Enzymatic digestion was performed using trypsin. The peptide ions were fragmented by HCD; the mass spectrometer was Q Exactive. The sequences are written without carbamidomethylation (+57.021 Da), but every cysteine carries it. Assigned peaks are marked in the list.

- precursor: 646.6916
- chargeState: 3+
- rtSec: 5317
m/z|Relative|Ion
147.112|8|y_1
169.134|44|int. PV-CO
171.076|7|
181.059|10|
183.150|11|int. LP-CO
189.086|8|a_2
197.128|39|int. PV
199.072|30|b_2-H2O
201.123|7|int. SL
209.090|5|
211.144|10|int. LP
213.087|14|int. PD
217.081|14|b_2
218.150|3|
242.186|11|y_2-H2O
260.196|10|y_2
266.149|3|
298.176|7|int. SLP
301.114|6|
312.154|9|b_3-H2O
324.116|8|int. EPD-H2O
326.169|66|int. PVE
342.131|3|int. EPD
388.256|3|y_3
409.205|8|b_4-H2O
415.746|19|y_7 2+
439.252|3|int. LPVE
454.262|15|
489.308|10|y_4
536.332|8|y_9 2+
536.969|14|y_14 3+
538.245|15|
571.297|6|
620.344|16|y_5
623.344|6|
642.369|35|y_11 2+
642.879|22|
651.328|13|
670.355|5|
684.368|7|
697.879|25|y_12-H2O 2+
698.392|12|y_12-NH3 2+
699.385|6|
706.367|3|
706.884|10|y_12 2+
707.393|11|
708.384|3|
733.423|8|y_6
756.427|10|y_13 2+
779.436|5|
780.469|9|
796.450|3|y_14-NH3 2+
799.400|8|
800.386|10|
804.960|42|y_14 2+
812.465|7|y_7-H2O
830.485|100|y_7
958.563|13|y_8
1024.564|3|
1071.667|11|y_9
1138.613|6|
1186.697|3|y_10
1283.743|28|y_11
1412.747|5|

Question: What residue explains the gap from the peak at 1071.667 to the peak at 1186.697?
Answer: That is a gap of 115.030, so it matches aspartate (D) (residue mass 115.027).

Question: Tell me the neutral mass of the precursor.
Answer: (m/z − 1.00728) × 3 = 1937.053 Da.

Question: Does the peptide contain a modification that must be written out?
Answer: No, nothing to report.

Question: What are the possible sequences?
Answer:
- ESLPVEPDLKPIMTQLK (99%)